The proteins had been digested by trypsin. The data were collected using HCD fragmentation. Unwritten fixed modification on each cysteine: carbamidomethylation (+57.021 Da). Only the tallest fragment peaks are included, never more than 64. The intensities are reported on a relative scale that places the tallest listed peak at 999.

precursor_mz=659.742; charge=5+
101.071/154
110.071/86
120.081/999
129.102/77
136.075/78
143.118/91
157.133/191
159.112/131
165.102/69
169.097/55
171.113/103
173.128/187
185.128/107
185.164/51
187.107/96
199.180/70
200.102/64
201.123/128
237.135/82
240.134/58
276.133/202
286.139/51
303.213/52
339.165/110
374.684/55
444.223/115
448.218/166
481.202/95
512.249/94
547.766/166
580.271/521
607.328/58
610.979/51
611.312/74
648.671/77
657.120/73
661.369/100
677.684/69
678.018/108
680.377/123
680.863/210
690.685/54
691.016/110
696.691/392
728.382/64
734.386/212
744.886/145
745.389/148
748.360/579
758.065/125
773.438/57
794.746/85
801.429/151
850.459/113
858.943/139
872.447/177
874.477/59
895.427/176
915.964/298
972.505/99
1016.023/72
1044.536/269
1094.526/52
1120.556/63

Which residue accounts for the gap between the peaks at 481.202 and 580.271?
Gap: 99.069 | Match: valine (V) | Residue mass: 99.068

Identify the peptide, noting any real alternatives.
HVEDVPAFQALGSLNDLQFFRYNSKDRK
How sure: 99%

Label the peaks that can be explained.
- 101.071: imm Q
- 110.071: imm H
- 120.081: imm F
- 129.102: y1-18
- 136.075: imm Y
- 143.118: int LG-28
- 157.133: int AL-28
- 169.097: int PA
- 171.113: int LG
- 173.128: int SL-28
- 185.128: int AL
- 200.102: int QA
- 201.123: int SL
- 237.135: b2
- 276.133: int FQ
- 303.213: y2
- 339.165: b6^2+
- 374.684: b7^2+
- 444.223: int PAFQ
- 448.218: b8^2+
- 481.202: b4
- 512.249: b9^2+
- 547.766: b10^2+
- 580.271: b5
- 607.328: y9^2+
- 610.979: y14^3+
- 611.312: y14^3+ 13C
- 648.671: y15^3+
- 677.684: y16^3+
- 678.018: y16^3+ 13C
- 680.863: y10^2+
- 696.691: y17^3+
- 734.386: y18^3+
- 744.886: y11^2+
- 745.389: y11^2+ 13C
- 748.360: b7
- 758.065: y19^3+
- 801.429: y12^2+
- 858.943: y13^2+
- 895.427: b8
- 915.964: y14^2+
- 972.505: y15^2+
- 1016.023: y16^2+
- 1044.536: y17^2+
- 1094.526: b10

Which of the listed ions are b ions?
b2, b4, b5, b6, b7, b8, b9 and b10.

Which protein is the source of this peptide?
Zinc-alpha-2-glycoprotein (AZGP1, P25311), residues 40 to 67.

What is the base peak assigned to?
m/z: 120.081 | Ion: imm F | Description: the immonium ion of phenylalanine